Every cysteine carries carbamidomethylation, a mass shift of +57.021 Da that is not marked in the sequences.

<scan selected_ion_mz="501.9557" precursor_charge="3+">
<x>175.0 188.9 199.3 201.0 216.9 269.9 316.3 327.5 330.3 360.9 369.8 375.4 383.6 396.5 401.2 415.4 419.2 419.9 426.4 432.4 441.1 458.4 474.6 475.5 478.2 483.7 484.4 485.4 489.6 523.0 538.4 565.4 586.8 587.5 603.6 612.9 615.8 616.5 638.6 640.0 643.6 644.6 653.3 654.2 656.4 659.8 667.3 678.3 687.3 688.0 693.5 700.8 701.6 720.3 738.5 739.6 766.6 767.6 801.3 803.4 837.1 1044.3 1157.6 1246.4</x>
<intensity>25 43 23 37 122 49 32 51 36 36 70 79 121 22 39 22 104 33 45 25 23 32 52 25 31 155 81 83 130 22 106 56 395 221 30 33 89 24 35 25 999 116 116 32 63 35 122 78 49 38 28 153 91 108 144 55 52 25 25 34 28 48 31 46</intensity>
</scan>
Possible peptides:
  KVSPQLIAEYTVR (0.99)
Modified residues: none | Chemical formula: C68H114N18O20 | Error: -0.3 ppm | Measured neutral mass: 1502.845 Da
Annotated peaks:
175.0  y1
269.9  y4^2+
327.5  b6^2+
369.8  y6^2+
375.4  y3
383.6  b7^2+
419.2  b8^2+
426.4  y7^2+
483.7  b9^2+
538.4  y4
565.4  b10^2+
615.8  b11^2+
653.3  b6
654.2  b6 isotope
667.3  y5
738.5  y6
739.6  y6 isotope
766.6  b7
767.6  b7 isotope

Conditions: Taxonomy: Oryza sativa. Recorded for this sample: material: undifferentiated cultured cells; extract: tryptic digest. The peptides result from digestion with trypsin. Instrument = LTQ Orbitrap. Fragments were measured at unit resolution, so match them within 0.5 m/z.